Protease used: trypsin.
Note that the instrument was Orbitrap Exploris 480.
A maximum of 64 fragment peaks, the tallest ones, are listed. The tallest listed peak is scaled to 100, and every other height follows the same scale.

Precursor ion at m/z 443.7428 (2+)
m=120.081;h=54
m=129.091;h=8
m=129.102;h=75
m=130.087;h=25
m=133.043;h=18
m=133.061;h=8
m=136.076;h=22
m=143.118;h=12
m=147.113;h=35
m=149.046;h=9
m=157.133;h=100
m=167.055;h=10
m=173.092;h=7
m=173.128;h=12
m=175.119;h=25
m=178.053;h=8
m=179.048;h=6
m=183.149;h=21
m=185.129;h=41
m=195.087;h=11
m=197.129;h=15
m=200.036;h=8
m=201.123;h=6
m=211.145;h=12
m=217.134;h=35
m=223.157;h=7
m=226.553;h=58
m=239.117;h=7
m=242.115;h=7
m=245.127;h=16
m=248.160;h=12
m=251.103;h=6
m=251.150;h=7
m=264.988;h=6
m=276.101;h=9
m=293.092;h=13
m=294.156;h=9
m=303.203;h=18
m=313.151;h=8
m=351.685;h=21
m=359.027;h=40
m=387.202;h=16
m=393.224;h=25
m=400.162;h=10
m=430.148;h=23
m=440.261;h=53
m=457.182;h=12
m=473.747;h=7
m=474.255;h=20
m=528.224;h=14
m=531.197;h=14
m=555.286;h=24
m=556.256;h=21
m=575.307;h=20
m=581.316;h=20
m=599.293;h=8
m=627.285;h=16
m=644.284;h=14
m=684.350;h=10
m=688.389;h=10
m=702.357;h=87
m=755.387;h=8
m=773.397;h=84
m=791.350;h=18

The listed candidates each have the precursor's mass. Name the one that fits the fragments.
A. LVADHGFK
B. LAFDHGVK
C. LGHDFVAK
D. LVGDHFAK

Selected: B, LAFDHGVK. The b and y ions that match come to 3 for A, 9 for B, 3 for C and 3 for D.

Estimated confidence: near certain
Explained peaks:
157.13  a2
702.36  y6
773.40  y7
129.10  y1-H2O
120.08  imm F
440.26  y4
185.13  b2
147.11  y1
130.09  y1-NH3
555.29  y5
351.69  y6²⁺
303.20  y3
387.20  y7²⁺
457.18  internal FDHG
195.09  internal HG
400.16  internal FDH
684.35  y6-H2O
294.16  internal HGV
755.39  y7-H2O